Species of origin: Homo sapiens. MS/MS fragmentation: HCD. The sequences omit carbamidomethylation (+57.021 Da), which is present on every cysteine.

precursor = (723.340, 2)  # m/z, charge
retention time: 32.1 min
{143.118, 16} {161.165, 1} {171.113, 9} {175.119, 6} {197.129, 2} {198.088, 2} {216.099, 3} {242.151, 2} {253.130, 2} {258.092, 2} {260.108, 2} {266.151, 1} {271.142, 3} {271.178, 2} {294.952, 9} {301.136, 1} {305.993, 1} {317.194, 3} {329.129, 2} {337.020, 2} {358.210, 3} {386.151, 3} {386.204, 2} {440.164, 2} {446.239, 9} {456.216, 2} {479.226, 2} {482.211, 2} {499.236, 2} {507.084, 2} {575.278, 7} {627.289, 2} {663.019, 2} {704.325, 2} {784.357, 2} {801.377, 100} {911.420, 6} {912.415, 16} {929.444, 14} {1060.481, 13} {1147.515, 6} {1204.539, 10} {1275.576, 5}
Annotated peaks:
m/z 175.119: y(1) +R
m/z 317.194: y(3) +AA
m/z 446.239: y(4) +E
m/z 575.278: y(5) +E
m/z 704.325: y(6) +E
m/z 801.377: y(7) +P
m/z 929.444: y(8) +Q
m/z 1060.481: y(9) +M
m/z 1147.515: y(10) +S
m/z 1204.539: y(11) +G
m/z 1275.576: y(12) +A
m/z 171.113: b(2) +GI
m/z 242.151: b(3) +A
m/z 386.204: b(5) +GS
m/z 784.357: y(7)-NH3
m/z 911.420: y(8)-H2O
m/z 912.415: y(8)-NH3
m/z 456.216: y(8)-H2O++
m/z 499.236: b(6)-H2O
m/z 627.289: b(7)-H2O
m/z 143.118: a(2)
m/z 358.210: a(5)
m/z 198.088: int. AGS-H2O
m/z 216.099: int. AGS
m/z 260.108: int. MQ
Peptide: GIAGSMQPEEEAAR
Confidence: secure
Modifications: none; Molecular formula: C58H96N18O23S; Calculated monoisotopic mass: 1444.6616 Da; Share of listed intensity explained: 86%; Cleavages seen: 11 of 13; Protein's organism: Homo sapiens; Precursor neutral mass: 1444.665 Da